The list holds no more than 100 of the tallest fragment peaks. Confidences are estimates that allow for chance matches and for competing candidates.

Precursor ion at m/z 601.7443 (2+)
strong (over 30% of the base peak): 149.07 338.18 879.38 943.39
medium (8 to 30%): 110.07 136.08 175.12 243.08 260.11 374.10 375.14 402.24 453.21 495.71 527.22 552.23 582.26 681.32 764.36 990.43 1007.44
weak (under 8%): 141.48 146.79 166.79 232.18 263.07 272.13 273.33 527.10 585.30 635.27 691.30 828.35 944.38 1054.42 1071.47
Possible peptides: {"MQDM[+15.9949]VEDYR": 0.99}
Formula: C48H75N13O19S2
Monoisotopic mass: 1201.4744 Da
Error: -0.3 ppm
Intensity explained: 68%
Bond coverage: 7 of 8
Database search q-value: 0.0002
Protein match: Keratin, type II cytoskeletal 1 (KRT1, P04264)
Location: 259-267
Protein's organism: Homo sapiens
Neutral mass: 1201.474 Da
Termini: one end was not made by the enzyme
Marked peaks: 136.08 [Imm-Y], 175.12 [y1], 243.08 [b2-NH3], 260.11 [b2], 338.18 [y2], 375.14 [b3], 453.21 [y3], 527.22 [y8-H2O++], 582.26 [y4], 681.32 [y5], 764.36 [y6-CH4SO], 828.35 [y6], 879.38 [y7-CH4SO], 943.39 [y7], 1007.44 [y8-CH4SO], 1054.42 [y8-NH3]

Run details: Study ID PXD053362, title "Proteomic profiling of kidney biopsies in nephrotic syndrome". The sample analysed here came from Homo sapiens. Recorded for this sample: material: laser-microdissected kidney biopsy tissue (FFPE); clinical group: idiopathic nephrotic syndrome. The protease used was trypsin. Recorded with HCD fragmentation (instrument: Orbitrap Exploris 480).